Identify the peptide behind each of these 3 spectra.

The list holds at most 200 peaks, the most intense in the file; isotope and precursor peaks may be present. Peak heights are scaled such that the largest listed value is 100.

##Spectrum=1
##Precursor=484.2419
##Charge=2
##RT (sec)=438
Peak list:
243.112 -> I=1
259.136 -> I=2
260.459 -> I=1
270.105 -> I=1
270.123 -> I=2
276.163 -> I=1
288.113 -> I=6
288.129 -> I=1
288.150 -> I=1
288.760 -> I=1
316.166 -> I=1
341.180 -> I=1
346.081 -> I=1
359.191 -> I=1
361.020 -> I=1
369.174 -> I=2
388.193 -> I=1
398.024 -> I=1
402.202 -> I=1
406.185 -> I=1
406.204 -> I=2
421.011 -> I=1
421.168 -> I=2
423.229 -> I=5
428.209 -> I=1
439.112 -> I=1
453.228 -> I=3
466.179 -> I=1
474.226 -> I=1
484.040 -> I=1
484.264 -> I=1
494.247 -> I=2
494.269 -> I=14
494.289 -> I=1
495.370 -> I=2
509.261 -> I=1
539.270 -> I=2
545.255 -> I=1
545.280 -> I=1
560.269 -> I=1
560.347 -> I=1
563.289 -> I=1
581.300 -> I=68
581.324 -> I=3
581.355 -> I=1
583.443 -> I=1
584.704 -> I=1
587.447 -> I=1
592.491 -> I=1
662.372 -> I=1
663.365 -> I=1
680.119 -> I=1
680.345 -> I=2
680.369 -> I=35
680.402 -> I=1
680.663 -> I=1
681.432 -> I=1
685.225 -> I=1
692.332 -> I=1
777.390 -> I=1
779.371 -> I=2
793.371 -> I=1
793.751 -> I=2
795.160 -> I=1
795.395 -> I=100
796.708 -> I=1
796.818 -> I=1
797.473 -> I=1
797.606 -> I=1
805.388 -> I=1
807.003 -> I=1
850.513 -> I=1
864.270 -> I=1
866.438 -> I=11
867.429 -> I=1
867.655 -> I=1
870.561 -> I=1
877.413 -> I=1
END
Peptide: TADVSAFTR 99%
Identified fragments: y2 at 276.163, y3 at 423.229, y4 at 494.269, y5 at 581.300, y6 at 680.369, y7 at 795.395, y8 at 866.438, b3 at 288.113, b5 at 474.226, b6 at 545.255, b7 at 692.332, b8 at 793.371, y2-NH3 at 259.136, y3-NH3 at 406.204, y5-H2O at 563.289, y7-H2O at 777.390, b3-H2O at 270.105, b4-H2O at 369.174

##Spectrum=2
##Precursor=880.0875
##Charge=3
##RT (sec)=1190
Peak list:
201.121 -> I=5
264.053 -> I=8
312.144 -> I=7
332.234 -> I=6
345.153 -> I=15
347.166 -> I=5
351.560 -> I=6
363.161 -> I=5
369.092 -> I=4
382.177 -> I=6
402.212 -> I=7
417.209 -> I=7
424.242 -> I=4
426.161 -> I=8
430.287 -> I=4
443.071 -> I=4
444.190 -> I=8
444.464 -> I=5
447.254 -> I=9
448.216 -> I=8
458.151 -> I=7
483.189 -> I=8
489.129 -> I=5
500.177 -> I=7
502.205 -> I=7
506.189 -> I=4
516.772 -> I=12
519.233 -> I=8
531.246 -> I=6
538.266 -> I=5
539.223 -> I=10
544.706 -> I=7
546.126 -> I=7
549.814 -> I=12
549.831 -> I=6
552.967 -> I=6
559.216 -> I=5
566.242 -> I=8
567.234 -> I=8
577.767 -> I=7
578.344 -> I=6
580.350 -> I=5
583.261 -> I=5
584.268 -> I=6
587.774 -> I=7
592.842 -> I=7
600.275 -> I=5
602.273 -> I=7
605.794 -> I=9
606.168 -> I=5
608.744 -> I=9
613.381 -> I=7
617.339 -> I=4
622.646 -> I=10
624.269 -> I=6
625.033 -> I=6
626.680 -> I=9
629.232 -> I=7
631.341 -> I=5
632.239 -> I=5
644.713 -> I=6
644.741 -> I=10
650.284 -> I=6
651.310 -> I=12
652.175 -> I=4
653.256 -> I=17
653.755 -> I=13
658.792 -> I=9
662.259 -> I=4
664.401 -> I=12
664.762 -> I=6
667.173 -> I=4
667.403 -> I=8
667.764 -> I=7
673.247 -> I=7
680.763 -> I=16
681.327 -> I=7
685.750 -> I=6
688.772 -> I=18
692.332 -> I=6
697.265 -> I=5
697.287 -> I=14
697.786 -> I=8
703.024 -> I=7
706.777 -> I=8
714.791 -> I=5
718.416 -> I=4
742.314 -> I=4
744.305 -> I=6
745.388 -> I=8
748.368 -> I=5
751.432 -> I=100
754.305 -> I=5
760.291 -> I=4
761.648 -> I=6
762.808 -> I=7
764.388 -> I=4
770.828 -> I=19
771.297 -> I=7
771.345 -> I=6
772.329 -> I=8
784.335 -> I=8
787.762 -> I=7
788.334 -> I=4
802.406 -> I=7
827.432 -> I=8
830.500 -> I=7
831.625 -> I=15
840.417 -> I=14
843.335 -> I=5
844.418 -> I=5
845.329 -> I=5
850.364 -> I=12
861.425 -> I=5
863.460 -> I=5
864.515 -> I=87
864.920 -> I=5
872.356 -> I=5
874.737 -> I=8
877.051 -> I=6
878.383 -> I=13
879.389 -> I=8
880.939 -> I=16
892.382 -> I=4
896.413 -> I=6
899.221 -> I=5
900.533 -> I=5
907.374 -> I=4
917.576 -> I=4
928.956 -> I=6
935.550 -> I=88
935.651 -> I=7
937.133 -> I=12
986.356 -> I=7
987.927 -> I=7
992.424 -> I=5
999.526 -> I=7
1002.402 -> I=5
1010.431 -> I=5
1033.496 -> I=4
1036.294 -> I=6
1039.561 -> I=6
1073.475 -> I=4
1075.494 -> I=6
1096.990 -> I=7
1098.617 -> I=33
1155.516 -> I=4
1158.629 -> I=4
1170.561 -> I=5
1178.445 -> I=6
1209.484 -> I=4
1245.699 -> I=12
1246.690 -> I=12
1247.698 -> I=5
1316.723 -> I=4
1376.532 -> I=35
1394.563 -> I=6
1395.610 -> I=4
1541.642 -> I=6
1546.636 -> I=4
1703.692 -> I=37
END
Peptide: FQSWTNNGTNGDAFYAISSFVIAK 90%
Identified fragments: y6 at 664.401, y7 at 751.432, y8 at 864.515, y9 at 935.550, y10 at 1098.617, y10++ at 549.814, y11 at 1245.699, y12 at 1316.723, b3 at 363.161, b5 at 650.284, b7 at 878.383, b15 at 1703.692, y2-NH3 at 201.121, y8-NH3++ at 424.242, y18-H2O++ at 928.956, b3-H2O at 345.153, b13-NH3 at 1376.532, internal-AFY at 382.177, b7 13C at 879.389

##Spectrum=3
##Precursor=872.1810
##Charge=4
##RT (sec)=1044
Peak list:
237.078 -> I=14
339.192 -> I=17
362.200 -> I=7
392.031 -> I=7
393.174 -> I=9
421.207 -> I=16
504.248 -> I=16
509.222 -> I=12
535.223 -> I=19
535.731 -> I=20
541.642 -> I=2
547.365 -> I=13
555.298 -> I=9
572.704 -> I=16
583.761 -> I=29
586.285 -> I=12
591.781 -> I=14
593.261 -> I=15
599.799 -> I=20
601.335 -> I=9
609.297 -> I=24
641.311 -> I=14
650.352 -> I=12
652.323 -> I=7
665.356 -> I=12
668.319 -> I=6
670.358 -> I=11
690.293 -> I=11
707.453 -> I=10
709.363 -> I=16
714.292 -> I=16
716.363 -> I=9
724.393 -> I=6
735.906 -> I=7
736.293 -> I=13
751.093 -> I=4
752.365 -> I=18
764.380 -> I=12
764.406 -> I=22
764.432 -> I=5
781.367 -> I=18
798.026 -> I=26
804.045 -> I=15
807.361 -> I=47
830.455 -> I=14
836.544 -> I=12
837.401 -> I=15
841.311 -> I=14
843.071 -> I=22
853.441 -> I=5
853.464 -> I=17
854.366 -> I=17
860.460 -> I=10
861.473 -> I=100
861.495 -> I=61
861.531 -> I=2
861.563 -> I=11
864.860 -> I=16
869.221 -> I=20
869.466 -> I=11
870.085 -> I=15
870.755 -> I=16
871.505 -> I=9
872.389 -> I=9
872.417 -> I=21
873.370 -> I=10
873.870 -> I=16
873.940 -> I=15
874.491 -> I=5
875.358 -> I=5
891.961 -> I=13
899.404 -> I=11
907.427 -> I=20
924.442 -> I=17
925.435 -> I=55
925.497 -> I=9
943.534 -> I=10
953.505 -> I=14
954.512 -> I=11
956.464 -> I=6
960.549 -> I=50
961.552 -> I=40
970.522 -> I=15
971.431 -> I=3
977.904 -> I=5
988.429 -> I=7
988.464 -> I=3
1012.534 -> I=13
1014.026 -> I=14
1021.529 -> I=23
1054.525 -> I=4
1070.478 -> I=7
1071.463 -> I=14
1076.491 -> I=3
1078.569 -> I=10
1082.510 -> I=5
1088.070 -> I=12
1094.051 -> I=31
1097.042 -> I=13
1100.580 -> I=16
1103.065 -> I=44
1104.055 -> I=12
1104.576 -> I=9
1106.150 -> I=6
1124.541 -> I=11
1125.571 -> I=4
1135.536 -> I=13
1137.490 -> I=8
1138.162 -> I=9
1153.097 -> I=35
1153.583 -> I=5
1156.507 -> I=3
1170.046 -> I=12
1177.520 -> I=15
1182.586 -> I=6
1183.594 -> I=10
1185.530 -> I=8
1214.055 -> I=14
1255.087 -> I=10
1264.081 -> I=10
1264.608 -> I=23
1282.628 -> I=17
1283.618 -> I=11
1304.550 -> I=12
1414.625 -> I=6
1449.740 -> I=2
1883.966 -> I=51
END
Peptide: GREYSVDFDIVYGTPDYKYSAVVPVIQYNK 90%
Identified fragments: y5 at 665.356, y6 at 764.432, y7 at 861.473, y8 at 960.549, y16 at 1883.966, y18++ at 1021.529, y19++ at 1103.065, b5 at 593.261, b7 at 807.361, b9++ at 535.223, b10++ at 591.781, b11++ at 641.311, b21++ at 1214.055, y8-NH3 at 943.534, y18-H2O++ at 1012.534, y19-H2O++ at 1094.051, b11-NH3 at 1264.608, b16-NH3++ at 899.404, b20-NH3++ at 1170.046, b22-NH3++ at 1255.087, internal-VYGT at 421.207, internal-PVIQY at 601.335, y8 13C at 961.552

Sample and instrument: Protein digestion was performed with trypsin. These are CID spectra acquired on timsTOF Pro.